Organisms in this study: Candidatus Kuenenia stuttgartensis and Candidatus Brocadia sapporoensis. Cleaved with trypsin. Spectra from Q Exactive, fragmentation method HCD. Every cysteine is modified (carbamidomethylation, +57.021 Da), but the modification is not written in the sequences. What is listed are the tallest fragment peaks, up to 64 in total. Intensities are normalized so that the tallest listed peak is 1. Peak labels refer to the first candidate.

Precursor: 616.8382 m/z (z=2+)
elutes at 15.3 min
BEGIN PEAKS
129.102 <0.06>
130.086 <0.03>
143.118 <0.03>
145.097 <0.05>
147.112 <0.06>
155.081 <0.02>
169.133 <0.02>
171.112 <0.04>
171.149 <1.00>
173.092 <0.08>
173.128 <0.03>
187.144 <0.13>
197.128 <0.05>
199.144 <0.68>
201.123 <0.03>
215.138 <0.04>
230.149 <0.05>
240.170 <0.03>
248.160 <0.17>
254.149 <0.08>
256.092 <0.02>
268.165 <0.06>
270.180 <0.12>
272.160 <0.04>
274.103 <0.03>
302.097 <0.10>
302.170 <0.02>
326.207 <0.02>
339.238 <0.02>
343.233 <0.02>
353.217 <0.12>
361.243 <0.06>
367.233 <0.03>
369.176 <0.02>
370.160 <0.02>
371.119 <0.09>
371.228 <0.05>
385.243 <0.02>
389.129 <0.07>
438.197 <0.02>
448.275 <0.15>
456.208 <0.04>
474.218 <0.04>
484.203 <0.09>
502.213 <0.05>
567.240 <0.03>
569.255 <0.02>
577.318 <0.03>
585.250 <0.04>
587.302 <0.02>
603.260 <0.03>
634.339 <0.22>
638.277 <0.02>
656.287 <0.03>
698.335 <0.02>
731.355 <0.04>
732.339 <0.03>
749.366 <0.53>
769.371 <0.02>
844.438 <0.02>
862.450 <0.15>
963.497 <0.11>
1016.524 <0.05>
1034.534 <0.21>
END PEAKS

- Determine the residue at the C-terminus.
  K (lysine).

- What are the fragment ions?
  a2 171.15, b2 199.14, y7 749.37, y6 634.34, y10 1034.53, y2 248.16, y8 862.45, y4 448.28, internal TI-CO 187.14, b3 270.18, b4-H2O 353.22, y9 963.50, internal N(deam)GE 302.10, internal VAT-H2O 254.15, internal AT 173.09, internal N(deam)GES 389.13, y1-H2O 129.10, y3 361.24, y1 147.11, b4 371.23, internal AT-CO 145.10, y10-H2O 1016.52, internal TI-H2O 197.13, y2-H2O 230.15, internal VAT 272.16, internal TI 215.14, y7-H2O 731.36, internal VA 171.11, internal GES 274.10, y5 577.32, y1-NH3 130.09, internal SI 201.12, y7-NH3 732.34, internal SI-CO 173.13, internal VA-CO 143.12, y8-H2O 844.44, internal SIT 302.17, internal GES-H2O 256.09, y3-H2O 343.23, internal AT-H2O 155.08, internal VATI 385.24

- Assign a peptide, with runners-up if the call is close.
  VVATIN(deam)GESITK, probability 0.99

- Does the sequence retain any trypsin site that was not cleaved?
  The peptide contains none.

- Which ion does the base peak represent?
  The peak at m/z 171.149 is a2: the first 2 residues (VV), charge 1+, minus CO.